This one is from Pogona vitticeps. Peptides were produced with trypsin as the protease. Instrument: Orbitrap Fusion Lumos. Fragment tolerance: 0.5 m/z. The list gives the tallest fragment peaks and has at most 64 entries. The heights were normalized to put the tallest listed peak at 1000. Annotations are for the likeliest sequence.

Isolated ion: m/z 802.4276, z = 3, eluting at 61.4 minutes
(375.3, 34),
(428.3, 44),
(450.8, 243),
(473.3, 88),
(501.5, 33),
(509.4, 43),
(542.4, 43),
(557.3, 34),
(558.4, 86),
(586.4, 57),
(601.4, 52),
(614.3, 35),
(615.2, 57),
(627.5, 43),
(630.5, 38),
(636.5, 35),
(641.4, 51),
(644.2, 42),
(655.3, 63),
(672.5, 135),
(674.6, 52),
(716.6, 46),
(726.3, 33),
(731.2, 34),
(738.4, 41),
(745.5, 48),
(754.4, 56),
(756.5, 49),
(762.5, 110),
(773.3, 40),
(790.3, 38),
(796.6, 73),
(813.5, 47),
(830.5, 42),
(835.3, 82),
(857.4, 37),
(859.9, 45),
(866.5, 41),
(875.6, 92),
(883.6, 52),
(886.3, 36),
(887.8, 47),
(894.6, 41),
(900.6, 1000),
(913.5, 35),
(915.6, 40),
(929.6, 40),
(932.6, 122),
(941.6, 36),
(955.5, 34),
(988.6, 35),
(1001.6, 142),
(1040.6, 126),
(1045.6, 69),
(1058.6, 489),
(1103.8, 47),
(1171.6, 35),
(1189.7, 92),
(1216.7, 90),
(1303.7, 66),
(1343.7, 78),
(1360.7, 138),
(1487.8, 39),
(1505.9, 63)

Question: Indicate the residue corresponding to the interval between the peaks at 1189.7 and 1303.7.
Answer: Gap of 114.0 observed, consistent with residue mass 114.0 for asparagine (N).

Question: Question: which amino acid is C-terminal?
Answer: Lysine, i.e. K.

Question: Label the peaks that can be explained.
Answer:
m/z 450.8: y8++
m/z 473.3: y4+
m/z 501.5: y9++
m/z 558.4: b6+
m/z 601.4: y5+
m/z 672.5: y6+
m/z 674.6: b14++
m/z 762.5: b8+
m/z 875.6: b9+
m/z 883.6: y8-NH3+
m/z 900.6: y8+
m/z 932.6: b10+
m/z 1001.6: y9+
m/z 1040.6: y10-H2O+
m/z 1045.6: b11+
m/z 1058.6: y10+
m/z 1171.6: y11-H2O+
m/z 1189.7: y11+
m/z 1216.7: b13+
m/z 1303.7: y12+
m/z 1343.7: y13-NH3+
m/z 1360.7: y13+
m/z 1505.9: b16+

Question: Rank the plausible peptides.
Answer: ASKTAVGFIGLGNMGTPMAQNLVK
P(correct): 99%
Other candidates: none

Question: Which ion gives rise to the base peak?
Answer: At m/z 900.6 the ion is y8+, which denotes the last 8 residues (PMAQNLVK), charge 1+.